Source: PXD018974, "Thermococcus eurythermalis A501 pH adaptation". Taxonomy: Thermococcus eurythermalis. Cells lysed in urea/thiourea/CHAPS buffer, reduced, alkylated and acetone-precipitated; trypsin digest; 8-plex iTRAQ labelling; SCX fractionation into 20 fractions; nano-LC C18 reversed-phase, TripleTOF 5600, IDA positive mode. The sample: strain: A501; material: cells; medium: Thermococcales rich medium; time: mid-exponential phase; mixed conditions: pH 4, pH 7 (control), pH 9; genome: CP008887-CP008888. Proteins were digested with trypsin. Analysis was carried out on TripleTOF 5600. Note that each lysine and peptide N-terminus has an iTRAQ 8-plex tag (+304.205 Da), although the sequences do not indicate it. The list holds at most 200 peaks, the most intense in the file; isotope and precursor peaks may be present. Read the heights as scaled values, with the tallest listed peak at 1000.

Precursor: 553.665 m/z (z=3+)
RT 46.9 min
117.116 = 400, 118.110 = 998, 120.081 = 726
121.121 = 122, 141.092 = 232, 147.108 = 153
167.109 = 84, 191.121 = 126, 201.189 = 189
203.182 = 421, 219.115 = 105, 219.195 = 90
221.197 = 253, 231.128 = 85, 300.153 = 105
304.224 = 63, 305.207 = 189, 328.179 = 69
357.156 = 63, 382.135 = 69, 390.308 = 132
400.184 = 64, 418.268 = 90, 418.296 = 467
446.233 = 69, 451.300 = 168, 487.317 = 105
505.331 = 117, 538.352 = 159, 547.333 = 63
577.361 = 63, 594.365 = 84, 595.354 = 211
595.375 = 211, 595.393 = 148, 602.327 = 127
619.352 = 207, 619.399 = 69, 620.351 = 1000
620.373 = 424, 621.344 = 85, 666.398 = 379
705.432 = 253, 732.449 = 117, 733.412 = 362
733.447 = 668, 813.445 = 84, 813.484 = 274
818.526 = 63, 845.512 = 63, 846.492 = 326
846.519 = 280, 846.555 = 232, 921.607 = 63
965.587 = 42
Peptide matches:
1. ISDLIFAGSK: high, 99%
Modified residues: only the fixed ones; Monoisotopic mass: 1657.9864 Da; Explained intensity: 51%; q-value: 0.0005; Protein's organism: Thermococcus eurythermalis; Observed mass: 1657.973 Da
Assigned peaks:
y2 538.352
y3 595.375
y4 666.398
y5 813.484
y9++ 621.344
b1 418.296
b2 505.331
b3 620.351
b4 733.447
b5 846.519
y3-H2O 577.361
b2-H2O 487.317
b3-H2O 602.327
a1 390.308
a5 818.526
internal FA-CO 191.121
internal FA 219.115
cleaved tag 305.207
tag reporter 117.116
tag reporter 118.110
tag reporter 121.121